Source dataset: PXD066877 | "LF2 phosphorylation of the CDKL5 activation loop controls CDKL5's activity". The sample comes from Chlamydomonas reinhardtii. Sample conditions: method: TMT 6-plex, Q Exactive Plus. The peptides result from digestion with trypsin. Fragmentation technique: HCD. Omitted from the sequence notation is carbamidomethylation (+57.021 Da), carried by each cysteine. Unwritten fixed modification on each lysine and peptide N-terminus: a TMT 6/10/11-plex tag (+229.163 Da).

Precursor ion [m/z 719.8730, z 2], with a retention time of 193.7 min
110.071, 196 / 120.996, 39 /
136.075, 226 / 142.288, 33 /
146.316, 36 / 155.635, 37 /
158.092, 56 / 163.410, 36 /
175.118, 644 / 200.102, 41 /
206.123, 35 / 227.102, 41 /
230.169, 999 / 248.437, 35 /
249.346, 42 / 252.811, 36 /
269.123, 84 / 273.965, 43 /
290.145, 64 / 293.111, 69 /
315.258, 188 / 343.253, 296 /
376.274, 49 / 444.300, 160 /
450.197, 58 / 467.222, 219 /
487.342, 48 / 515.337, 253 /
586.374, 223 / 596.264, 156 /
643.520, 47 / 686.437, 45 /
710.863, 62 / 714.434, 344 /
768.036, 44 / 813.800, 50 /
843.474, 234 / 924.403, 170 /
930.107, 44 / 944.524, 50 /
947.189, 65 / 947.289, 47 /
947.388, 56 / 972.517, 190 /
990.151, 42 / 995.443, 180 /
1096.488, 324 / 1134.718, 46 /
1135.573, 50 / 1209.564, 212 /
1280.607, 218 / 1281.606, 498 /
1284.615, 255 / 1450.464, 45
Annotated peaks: y1 (175.118), y3 (467.222), y4 (596.264), y7 (924.403), y8 (995.443), y9 (1096.488), b1 (343.253), b2 (444.300), b3 (515.337), b4 (586.374), b5 (714.434), b6 (843.474), b7 (972.517), b8 (1135.573), y1-17 (158.092), y3-17 (450.197), a1 (315.258), a3 (487.342), a5 (686.437), a7 (944.524), p-18^2 (710.863), internal AQ (200.102), internal EY (293.111), Imm-Y (136.075), cleaved tag (230.169)
First choice: LTAAQEEYER
Confidence in the match: 99%
Modifications: only the fixed ones
Monoisotopic mass: 1437.7303 Da
Mass error: +0.8 ppm
Cleavages seen: 9 of 9
From protein: EF-hand domain-containing protein (CHLRE_12g509350v5, A0A2K3D2Q7)
Species: Chlamydomonas reinhardtii
Precursor neutral mass: 1437.731 Da